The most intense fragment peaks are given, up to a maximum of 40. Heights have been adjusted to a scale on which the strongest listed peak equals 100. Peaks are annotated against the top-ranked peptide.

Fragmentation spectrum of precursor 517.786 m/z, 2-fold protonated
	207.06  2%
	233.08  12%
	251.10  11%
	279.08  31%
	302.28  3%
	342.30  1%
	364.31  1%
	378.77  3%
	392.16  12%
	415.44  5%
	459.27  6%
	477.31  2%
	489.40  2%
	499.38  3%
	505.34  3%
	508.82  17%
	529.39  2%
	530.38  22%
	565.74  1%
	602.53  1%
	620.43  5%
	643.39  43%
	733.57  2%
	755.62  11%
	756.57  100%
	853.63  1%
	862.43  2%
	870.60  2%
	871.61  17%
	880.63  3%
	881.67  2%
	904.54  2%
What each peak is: y2 302.28, y3 415.44, y4 530.38, y5 643.39, y6 756.57, y6 2+ 378.77, y7 871.61, b2 279.08, b3 392.16, b4 505.34, b5 620.43, b7 880.63, b7-H2O 862.43, a2 251.10, a4 477.31, p-H2O 2+ 508.82, b7 isotope 881.67
Proposed sequence: YDLLDIFK[Label:13C(6)15N(2)] - 0.99
Calculated monoisotopic mass: 1033.5575 Da
Share of listed intensity explained: 85%
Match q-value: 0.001
Source protein: D-isomer specific 2-hydroxyacid dehydrogenase family protein (NWMN_1754, A0A0H3KDL7)
Protein positions: 286-293
Neutral mass: 1033.557 Da
Order not fixed by the main ion series: none

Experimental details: The sample material stems from Staphylococcus aureus subsp. aureus str. Newman. Protein digestion was performed with trypsin. Expect fragment mass errors of up to 0.5 m/z.